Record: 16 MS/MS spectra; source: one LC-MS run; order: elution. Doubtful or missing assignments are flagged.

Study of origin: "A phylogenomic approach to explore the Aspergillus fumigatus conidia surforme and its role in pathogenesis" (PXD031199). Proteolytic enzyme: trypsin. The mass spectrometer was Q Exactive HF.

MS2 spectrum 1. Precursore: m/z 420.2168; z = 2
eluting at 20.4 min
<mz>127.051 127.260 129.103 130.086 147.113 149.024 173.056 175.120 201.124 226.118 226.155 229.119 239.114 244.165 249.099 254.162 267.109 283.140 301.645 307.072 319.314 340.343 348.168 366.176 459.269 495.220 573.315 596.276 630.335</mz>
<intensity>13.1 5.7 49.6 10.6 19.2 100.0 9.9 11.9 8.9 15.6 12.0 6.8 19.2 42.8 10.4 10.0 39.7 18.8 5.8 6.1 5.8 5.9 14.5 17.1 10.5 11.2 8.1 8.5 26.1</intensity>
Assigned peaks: 147.113 y1+ +K | 244.165 y2+ +P | 573.315 y5+ +VET | 267.109 b2+ +HE | 366.176 b3+ +V | 495.220 b4+ +E | 596.276 b5+ +T | 129.103 y1-H2O+ | 130.086 y1-NH3+ | 226.155 y2-H2O+ | 229.119 y4-NH3++ | 249.099 b2-H2O+ | 348.168 b3-H2O+ | 239.114 a2+
Best hit: HEVETPK (confidence 0.98)

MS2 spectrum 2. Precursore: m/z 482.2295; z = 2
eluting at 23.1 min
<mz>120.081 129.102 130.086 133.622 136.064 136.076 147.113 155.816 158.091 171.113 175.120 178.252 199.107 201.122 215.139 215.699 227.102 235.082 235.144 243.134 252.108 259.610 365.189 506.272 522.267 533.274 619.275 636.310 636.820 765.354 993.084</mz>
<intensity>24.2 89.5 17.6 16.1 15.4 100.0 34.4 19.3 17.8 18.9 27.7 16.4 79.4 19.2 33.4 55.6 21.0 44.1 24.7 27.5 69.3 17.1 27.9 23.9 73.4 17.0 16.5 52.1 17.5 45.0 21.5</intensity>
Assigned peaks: 175.120 y1+ +R | 522.267 y4+ +PYS | 636.310 y5+ +N | 765.354 y6+ +E | 199.107 b2+ +TP | 158.091 y1-NH3+ | 171.113 a2+ | 136.076 Y immonium
Best hit: TPENPYSR (confidence 0.99)

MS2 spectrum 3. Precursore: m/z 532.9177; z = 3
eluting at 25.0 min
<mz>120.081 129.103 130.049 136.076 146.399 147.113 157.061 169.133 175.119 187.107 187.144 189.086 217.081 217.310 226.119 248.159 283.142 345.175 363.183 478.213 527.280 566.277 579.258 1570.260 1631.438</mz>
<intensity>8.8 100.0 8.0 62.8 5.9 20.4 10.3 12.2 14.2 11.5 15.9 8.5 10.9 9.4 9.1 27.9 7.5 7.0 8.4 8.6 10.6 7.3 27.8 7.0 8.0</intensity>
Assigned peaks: 147.113 y1+ +K | 248.159 y2+ +T | 363.183 y3+ +D | 478.213 y4+ +D | 579.258 y5+ +T | 527.280 b5+ | 129.103 y1-H2O+ | 345.175 y3-H2O+ | 189.086 TD-CO internal | 217.081 TD internal | 136.076 Y immonium
Best hit: SDKPVYGDGVTDDTK (confidence 0.90)

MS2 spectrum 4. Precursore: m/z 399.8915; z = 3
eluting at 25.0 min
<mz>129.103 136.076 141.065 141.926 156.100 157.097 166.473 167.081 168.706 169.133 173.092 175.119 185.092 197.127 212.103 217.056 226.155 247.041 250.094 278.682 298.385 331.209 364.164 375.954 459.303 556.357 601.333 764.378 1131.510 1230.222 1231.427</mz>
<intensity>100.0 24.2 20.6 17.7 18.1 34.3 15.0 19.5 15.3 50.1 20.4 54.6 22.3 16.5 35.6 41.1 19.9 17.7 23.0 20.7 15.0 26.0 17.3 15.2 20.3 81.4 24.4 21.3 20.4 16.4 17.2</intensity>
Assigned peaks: 175.119 y1+ +R | 331.209 y3+ +VG | 459.303 y4+ +K | 556.357 y5+ +P | 278.682 y5++ | 185.092 b2+ +SP | 167.081 b2-H2O+ | 157.097 a2+
Best hit: SPVGTAEPKVGR (confidence 0.90)

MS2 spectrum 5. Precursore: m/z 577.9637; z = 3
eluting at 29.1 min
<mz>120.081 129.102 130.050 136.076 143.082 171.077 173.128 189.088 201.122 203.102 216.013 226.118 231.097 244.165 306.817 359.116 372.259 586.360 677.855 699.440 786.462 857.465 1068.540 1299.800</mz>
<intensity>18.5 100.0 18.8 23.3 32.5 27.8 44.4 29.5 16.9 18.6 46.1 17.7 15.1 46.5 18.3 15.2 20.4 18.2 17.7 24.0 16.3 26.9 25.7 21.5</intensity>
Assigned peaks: 244.165 y2+ +PK | 372.259 y3+ +K | 586.360 y5+ +VD | 699.440 y6+ +I | 786.462 y7+ +S | 189.088 b2+ +ST | 129.102 y1-H2O+ | 171.077 b2-H2O+
Best hit: STVTEENNASIVDKPK (confidence 0.90)

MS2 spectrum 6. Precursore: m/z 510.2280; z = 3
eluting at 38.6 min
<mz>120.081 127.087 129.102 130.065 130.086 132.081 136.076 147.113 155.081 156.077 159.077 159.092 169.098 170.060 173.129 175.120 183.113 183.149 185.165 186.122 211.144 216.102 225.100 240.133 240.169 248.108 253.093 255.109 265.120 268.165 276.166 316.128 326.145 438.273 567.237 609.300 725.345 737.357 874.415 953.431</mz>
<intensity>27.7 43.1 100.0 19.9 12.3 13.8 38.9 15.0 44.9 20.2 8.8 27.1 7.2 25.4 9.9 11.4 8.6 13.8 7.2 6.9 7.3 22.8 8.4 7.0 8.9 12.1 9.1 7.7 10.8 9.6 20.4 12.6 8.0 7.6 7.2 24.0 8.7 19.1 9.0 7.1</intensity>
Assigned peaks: 147.113 y1+ +K | 438.273 y3+ +YK | 725.345 y6+ +GDD | 953.431 y9+ +GGN | 316.128 b2+ +WE | 129.102 y1-H2O+ | 130.086 y1-NH3+ | 136.076 Y immonium | 159.092 W immonium
Best hit: WEYPGGNGDDYKK (confidence 0.90)

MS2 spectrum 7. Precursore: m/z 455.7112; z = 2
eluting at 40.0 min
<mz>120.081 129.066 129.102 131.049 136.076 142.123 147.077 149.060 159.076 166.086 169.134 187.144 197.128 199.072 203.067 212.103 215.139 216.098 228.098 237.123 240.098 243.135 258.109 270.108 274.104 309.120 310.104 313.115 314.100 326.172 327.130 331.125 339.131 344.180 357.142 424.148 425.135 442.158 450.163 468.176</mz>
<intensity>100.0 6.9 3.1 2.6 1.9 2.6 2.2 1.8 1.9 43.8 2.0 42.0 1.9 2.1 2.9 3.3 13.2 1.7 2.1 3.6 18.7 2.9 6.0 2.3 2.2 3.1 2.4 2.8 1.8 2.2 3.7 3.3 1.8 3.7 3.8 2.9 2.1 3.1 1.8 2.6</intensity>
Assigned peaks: 166.086 y1+ +F | 237.123 y2+ +A | 215.139 b2+ +TI | 344.180 b3+ +E | 197.128 b2-H2O+ | 326.172 b3-H2O+ | 187.144 a2+ | 203.067 SD internal | 216.098 QS internal | 240.098 EQ-H2O internal | 243.135 IE internal | 258.109 EQ internal | 274.104 SDA internal | 313.115 QSD-H2O internal | 331.125 QSD internal | 120.081 F immonium
Best hit: TIEQSDAF (confidence 0.85)

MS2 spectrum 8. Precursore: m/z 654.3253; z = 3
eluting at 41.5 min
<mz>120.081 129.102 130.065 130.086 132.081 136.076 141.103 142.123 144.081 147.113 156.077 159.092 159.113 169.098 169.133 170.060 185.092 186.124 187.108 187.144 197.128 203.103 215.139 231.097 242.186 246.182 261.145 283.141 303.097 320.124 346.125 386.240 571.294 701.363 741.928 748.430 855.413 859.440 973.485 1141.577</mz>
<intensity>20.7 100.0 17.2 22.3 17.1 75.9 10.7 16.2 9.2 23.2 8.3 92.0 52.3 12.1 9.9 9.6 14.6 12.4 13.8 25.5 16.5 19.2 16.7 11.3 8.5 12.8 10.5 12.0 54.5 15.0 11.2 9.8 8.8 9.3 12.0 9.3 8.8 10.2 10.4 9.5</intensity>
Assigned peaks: 261.145 y2+ +IE | 701.363 y13++ | 215.139 b2+ +IT | 197.128 b2-H2O+ | 187.144 a2+ | 120.081 F immonium
Best hit: ITTEDPANGFRPDTGKIE (confidence 0.60)

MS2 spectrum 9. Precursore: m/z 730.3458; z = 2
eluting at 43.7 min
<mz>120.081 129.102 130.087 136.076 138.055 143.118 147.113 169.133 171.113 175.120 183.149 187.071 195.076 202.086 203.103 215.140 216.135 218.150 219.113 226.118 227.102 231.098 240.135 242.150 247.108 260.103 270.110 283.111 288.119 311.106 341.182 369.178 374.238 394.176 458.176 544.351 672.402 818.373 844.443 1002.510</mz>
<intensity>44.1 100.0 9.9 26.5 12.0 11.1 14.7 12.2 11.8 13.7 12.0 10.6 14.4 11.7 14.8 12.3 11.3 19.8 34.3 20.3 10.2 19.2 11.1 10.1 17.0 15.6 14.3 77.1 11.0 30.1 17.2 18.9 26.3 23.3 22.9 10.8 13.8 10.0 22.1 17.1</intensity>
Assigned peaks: 147.113 y1+ +K | 218.150 y2+ +A | 374.238 y4+ +GV | 544.351 y6+ +GI | 672.402 y8+ +GA | 844.443 y10+ +GD | 1002.510 y12+ +SA | 311.106 b2+ +M(+15.99)Y | 458.176 b3+ +F | 129.102 y1-H2O+ | 130.087 y1-NH3+ | 247.108 b2-CH4SO+ | 394.176 b3-CH4SO+ | 283.111 a2+ | 143.118 GI-CO internal | 171.113 GI internal | 242.150 AGI internal | 120.081 F immonium | 136.076 Y immonium
Best hit: M(+15.99)YFSAGDGAGIGVAK (confidence 0.99)

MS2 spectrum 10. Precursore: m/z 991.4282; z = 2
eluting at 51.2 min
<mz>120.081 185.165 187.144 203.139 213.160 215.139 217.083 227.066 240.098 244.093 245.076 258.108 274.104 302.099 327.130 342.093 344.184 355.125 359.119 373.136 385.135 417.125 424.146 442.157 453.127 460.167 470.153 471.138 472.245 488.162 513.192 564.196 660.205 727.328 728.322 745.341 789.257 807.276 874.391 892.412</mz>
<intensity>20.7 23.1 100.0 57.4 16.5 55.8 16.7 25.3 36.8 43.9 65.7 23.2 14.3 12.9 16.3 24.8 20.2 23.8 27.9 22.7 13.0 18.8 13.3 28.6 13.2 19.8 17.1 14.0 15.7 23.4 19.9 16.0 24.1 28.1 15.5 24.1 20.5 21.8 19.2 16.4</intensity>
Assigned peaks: 203.139 y2+ +LA | 215.139 b2+ +TI | 344.184 b3+ +E | 472.245 b4+ +Q | 745.341 b7+ +SDA | 892.412 b8+ +F | 727.328 b7-H2O+ | 728.322 b7-NH3+ | 874.391 b8-H2O+ | 187.144 a2+ | 274.104 SDA internal | 302.099 GDE internal | 355.125 EDQ-H2O internal | 373.136 EDQ internal | 417.125 GDED internal | 120.081 F immonium
Best hit: TIEQSDAFGDEDQDEVLA (confidence 0.90)

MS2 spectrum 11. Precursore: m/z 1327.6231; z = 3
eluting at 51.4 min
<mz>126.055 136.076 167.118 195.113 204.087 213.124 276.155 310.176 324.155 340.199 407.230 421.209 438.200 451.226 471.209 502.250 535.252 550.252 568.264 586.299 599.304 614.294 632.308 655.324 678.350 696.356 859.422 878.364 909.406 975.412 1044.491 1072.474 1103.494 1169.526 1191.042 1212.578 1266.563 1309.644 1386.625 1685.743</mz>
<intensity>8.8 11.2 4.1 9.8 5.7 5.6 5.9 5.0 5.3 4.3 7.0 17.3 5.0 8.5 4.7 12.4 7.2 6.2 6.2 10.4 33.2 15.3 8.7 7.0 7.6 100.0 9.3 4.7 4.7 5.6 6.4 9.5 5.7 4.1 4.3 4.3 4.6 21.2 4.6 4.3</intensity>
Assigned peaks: 276.155 y2+ +EK | 502.250 y4+ +PE | 599.304 y5+ +P | 696.356 y6+ +P | 859.422 y7+ +Y | 1044.491 y9+ +GQ | 1212.578 y11+ +PA | 1309.644 y12+ +P | 655.324 y12++ | 678.350 y6-H2O+ | 421.209 y7-H2O++ | 1386.625 b15-H2O+ | 167.118 PP-CO internal | 195.113 PP internal | 324.155 PPE internal | 438.200 PPQD internal | 451.226 PPAGQ internal | 535.252 PPPQD internal | 550.252 PPPEE internal | 614.294 PPAGQY internal | 632.308 PPPPQD internal | 136.076 Y immonium
Best hit: GLGGPPPESAGYYASPPPPPPQDGGYYPPAGQYPPPEEK at M+2 (confidence 0.60)

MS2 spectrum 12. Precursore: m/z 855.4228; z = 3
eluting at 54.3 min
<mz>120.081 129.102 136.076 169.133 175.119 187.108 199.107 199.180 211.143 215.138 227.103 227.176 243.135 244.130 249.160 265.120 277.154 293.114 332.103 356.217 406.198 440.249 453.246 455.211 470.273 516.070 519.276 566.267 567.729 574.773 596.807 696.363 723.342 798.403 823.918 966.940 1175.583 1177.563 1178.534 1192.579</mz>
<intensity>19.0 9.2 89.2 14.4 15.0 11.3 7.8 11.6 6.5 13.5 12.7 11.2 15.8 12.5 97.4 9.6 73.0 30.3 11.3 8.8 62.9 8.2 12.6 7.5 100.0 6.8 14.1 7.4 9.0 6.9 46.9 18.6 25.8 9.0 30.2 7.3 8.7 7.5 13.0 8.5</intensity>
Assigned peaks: 175.119 y1+ +R | 470.273 y4+ +PPT | 696.363 y6+ +PE | 596.807 y10++ | 823.918 y14++ | 277.154 b2+ +LY | 406.198 b3+ +E | 519.276 b4+ +L | 453.246 y4-NH3+ | 1175.583 y10-NH3+ | 249.160 a2+ | 199.107 PT internal | 199.180 LL-CO internal | 215.138 EL-CO internal | 227.103 PE internal | 227.176 LL internal | 243.135 EL internal | 265.120 YE-CO internal | 293.114 YE internal | 356.217 ELL internal | 455.211 DPEL internal | 723.342 PNREPE internal | 136.076 Y immonium
Best hit: LYELLGNDPELDPNREPEPPTR (confidence 0.90)

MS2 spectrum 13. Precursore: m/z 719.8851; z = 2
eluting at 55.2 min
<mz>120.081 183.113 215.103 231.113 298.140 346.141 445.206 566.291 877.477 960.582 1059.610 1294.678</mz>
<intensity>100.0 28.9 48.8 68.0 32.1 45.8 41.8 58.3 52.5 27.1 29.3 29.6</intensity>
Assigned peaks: 566.291 y5+ | 877.477 y8+ +PTI | 215.103 b2+ +VD | 445.206 b4-H2O+ | 120.081 F immonium
Best hit: VDFTVPTIGTNFK (confidence 0.90)

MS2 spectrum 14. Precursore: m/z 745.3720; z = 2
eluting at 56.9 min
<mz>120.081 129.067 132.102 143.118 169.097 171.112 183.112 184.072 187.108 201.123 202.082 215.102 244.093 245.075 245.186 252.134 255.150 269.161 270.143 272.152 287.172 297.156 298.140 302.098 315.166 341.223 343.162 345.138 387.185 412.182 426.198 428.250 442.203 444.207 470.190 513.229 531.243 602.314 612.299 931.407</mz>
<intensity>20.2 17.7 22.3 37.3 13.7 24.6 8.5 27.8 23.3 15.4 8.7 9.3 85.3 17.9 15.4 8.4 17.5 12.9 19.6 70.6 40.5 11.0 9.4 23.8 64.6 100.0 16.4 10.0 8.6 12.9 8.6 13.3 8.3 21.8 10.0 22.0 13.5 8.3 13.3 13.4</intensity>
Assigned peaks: 132.102 y1+ +L | 245.186 y2+ +L | 129.067 b2+ +AG | 244.093 b3+ +D | 343.162 b4+ +V | 444.207 b5+ +T | 531.243 b6+ +S | 931.407 b10+ | 428.250 y5-H2O+ | 426.198 b5-H2O+ | 513.229 b6-H2O+ | 612.299 b7-H2O+ | 315.166 a4+ | 184.072 GSG-H2O internal | 202.082 GSG internal | 302.098 DEG internal
Best hit: AGDVTSVDEGIGSGLL (confidence 0.99)

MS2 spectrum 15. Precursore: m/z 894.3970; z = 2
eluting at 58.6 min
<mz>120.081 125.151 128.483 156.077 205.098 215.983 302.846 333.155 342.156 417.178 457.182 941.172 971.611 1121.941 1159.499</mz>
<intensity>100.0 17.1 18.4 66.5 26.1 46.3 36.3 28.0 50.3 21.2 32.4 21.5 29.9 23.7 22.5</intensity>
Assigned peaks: 156.077 y1+ +H | 342.156 y2+ +W | 457.182 y3+ +D | 205.098 b2+ +FG | 333.155 b3+ +Q | 120.081 F immonium
Best hit: FGQEGAADLAEELDWH (confidence 0.90)

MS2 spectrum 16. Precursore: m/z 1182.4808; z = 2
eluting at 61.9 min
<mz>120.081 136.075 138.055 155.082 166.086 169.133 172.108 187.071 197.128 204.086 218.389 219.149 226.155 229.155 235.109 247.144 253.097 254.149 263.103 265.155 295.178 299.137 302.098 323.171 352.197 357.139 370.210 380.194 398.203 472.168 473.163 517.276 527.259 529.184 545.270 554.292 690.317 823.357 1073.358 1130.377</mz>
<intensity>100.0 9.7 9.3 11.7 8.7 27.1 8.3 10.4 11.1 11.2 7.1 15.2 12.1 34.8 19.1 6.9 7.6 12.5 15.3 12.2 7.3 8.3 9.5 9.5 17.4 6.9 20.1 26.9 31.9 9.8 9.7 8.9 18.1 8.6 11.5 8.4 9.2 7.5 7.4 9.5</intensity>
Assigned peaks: 166.086 y1+ +F | 265.155 y2+ +V | 527.259 y4+ +DF | 299.137 b4+ | 398.203 b5+ +V | 545.270 b6+ +F | 823.357 b8+ +YD | 247.144 y2-H2O+ | 380.194 b5-H2O+ | 690.317 b7-H2O+ | 370.210 a5+ | 517.276 a6+ | 155.082 GP internal | 169.133 PV-CO internal | 187.071 EG internal | 197.128 PV internal | 235.109 DF-CO internal | 254.149 GPV internal | 263.103 DF internal | 302.098 DEG internal | 357.139 DGPS internal | 472.168 PSGDD internal | 120.081 F immonium | 136.075 Y immonium
Best hit: GSGPVFYDGPSGDDEGNDADFVF (confidence 0.90)